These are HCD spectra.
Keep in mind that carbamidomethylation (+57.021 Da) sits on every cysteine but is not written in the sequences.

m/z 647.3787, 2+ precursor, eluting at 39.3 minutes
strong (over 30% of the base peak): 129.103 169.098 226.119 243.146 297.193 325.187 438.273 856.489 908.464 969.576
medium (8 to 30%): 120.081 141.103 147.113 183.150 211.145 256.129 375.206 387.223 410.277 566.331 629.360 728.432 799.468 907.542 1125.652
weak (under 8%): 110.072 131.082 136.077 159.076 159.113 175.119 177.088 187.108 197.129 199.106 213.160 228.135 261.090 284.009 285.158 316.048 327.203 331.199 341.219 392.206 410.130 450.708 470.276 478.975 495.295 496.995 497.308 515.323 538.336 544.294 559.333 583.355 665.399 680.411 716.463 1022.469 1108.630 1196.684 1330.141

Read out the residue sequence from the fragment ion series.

The precursor is at m/z 647.3787, its charge is 2+, and its neutral mass is 1292.743 Da.

y ladder (C-terminus first), start = water + proton (19.018):
y2 177.088: +158.070 = tentatively A + S, or G + T, order unknown
y4 387.223: +210.135 = tentatively L/I + P, order unknown
y5 515.323: +128.100 = K
y6 629.360: +114.037 = N
y7 728.432: +99.072 = V
y8 799.468: +71.036 = A
y9 856.489: +57.021 = G
y10 969.576: +113.087 = L/I
y12 1125.652: +156.076 = tentatively G + V, order unknown
y13 1196.684: +71.032 = A
Step from the final y ion to the whole peptide (MH+): 97.07 = P

From the N-terminus, the b series, with one proton (1.007) as its origin:
b2 169.098: +168.091 = tentatively A + P, order unknown
b3 226.119: +57.021 = G
b4 325.187: +99.068 = V
b5 438.273: +113.086 = L/I
b6 495.295: +57.022 = G
b7 566.331: +71.036 = A
b8 665.399: +99.068 = V
b10 907.542: +242.143 = tentatively E + L/I, or K + N, order unknown

Combined: PAGVLGAVNK<gap 210.135><gap 158.070>. These steps give only the mass of each gap. Mass does not tell L from I, so L stands for either.

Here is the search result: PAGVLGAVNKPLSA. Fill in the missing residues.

PL accounts for the 210.135 gap (calc. 210.137).
SA accounts for the 158.070 gap (calc. 158.069).
Its calculated mass is 1292.745 Da, and the precursor gives 1292.743.

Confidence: near certain, 99%
Peak assignments: 325.187 = b4, 226.119 = b3, 297.193 = a4, 856.489 = y9, 969.576 = y10, 438.273 = b5, 169.098 = b2, 243.146 = NK internal, 387.223 = y4, 566.331 = b7, 410.277 = a5, 141.103 = a2, 1125.652 = y12, 183.150 = PL-CO internal, 799.468 = y8, 629.360 = y6, 728.432 = y7, 211.145 = PL internal, 907.542 = b10, 665.399 = b8, 177.088 = y2, 1196.684 = y13, 515.323 = y5, 1108.630 = y12-NH3, 159.076 = y2-H2O, 538.336 = a7, 495.295 = b6, 559.333 = b12++, 285.158 = AVN internal, 341.219 = AGVL internal, 213.160 = VL internal, 497.308 = y5-H2O, 228.135 = AGV internal, 327.203 = GVLG internal